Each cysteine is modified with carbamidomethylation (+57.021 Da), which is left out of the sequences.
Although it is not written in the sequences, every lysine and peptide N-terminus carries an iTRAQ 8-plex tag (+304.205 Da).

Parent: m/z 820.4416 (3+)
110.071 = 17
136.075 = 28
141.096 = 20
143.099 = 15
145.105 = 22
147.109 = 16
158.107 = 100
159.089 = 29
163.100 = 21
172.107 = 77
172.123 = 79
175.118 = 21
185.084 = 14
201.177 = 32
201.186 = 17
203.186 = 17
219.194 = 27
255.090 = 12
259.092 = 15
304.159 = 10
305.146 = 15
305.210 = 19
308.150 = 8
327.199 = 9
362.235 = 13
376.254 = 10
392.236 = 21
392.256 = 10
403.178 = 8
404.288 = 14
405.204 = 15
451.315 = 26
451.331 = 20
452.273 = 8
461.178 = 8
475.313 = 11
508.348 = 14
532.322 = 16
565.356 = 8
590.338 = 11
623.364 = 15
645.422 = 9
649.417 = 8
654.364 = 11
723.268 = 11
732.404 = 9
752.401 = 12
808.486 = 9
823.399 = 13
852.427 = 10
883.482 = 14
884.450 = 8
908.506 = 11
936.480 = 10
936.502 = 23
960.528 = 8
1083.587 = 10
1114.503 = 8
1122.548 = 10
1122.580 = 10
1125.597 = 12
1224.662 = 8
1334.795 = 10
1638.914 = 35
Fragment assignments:
- 110.071: imm H
- 159.089: imm W
- 175.118: y1
- 305.210: tag ion
- 392.236: b1
- 654.364: y6
- 823.399: b5
- 883.482: y8
- 936.502: b6
- 1083.587: b17-H2O++
- 1122.580: b7
- 1125.597: y10
- 1224.662: y11
Peptide: SNETSIWIVELTQVHAATR
Conf.: probable
Molecular formula: C101[13C]7H175N30[15N]O34
Monoisotopic mass: 2458.3123 Da
Precursor error: -3.8 ppm
Order taken from the database: N2-S5, E10-L11, T12-Q13, V14-T18

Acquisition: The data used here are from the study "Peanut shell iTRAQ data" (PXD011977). The origin of the sample is Arachis hypogaea. Recorded for this sample: run type: fraction series; material: shell; extract: high-pH reversed-phase peptide fraction; itraq channels: mixed treatment conditions. For digestion, trypsin was used. Data acquired on TripleTOF 5600.